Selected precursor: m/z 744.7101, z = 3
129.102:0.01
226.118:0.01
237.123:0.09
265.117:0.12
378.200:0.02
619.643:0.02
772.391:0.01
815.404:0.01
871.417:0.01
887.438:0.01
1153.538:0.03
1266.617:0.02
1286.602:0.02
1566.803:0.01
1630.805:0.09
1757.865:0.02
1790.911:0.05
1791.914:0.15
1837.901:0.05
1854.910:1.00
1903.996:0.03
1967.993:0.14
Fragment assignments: 887.44 y7 | 1153.54 y9 | 1266.62 y10 | 1757.87 y14 | 1854.91 y15 | 1967.99 y16 | 265.12 b2 | 378.20 b3 | 1790.91 y15-CH4SO | 1904.00 y16-CH4SO | 237.12 a2 | 226.12 internal-PQ
Match: TYLPQSYLIHEHM[Oxidation]VITDR
Chance of being right: 90%
Modifications: oxidation on M13
Formula: C100H154N26O30S
Monoisotopic mass: 2231.1045 Da
Precursor error: +1.8 ppm
Matched intensity: 80%
Backbone bonds with an ion: 6 of 17
Protein match: Integral membrane protein 2B (ITM2B, Q3T0P7)

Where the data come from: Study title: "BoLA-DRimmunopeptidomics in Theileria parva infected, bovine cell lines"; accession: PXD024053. The sample under study is from Bos taurus. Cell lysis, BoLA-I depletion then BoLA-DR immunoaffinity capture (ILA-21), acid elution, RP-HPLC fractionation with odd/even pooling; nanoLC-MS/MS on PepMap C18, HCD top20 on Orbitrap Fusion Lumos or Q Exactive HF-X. The experiment did not involve protease digestion of the sample.